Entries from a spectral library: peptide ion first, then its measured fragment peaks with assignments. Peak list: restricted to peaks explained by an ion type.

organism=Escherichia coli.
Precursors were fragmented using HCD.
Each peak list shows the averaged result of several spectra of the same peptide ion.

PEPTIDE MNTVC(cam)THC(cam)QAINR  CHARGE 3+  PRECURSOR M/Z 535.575
[133.04] 25.1 [imm(C(cam))]
[173.13] 44.6 [internal TV-CO]
[175.12] 62.1 [y1]
[198.09] 19.4 [internal NT-H2O]
[201.12] 21.8 [internal TV]
[216.10] 27.6 [internal NT]
[229.06] 33.0 [b2-NH3]
[246.09] 54.6 [b2]
[289.16] 28.5 [y2]
[347.14] 15.5 [b3]
[402.25] 21.3 [y3]
[449.72] 42.2 [y7^2]
[473.28] 35.0 [y4]
[500.24] 21.7 [y8^2]
[571.75] 17.4 [y9-NH3^2]
[580.26] 89.4 [y9^2]
[601.34] 39.3 [y5]
[629.79] 40.5 [y10^2]
[680.32] 41.9 [y11^2]
[728.33] 17.1 [y12-H2O^2]
[728.83] 30.1 [y12-NH3^2]
[737.34] 28.7 [y12^2]
[761.37] 100.0 [y6]
[898.43] 58.9 [y7]
[999.48] 45.3 [y8]
[1159.51] 54.4 [y9]
Reliability: very strong

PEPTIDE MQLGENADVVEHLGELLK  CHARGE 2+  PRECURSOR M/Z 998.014
[147.11] 13.0 [y1]
[242.15] 5.1 [internal QL]
[243.08] 16.1 [b2-NH3]
[260.11] 100.0 [b2]
[260.20] 12.9 [y2]
[373.19] 16.8 [b3]
[373.28] 8.8 [y3]
[414.20] 5.7 [internal LGEN]
[428.21] 5.2 [internal QLGE]
[430.21] 4.8 [b4]
[559.25] 6.0 [b5]
[559.34] 21.3 [y5]
[672.43] 14.3 [y6]
[673.42] 5.2 [y6 iso1]
[744.33] 4.8 [b7]
[809.49] 21.8 [y7]
[811.92] 7.8 [y15^2]
[868.47] 14.4 [y16^2]
[868.97] 17.4 [y16^2 iso1]
[938.53] 21.7 [y8]
[1037.60] 27.1 [y9]
[1136.67] 17.7 [y10]
[1251.70] 23.5 [y11]
[1322.73] 16.9 [y12]
[1436.77] 21.3 [y13]
[1565.81] 6.9 [y14]
[1605.81] 5.3 [y15-NH3]
[1622.84] 29.4 [y15]
[1735.92] 20.9 [y16]
Reliability: very strong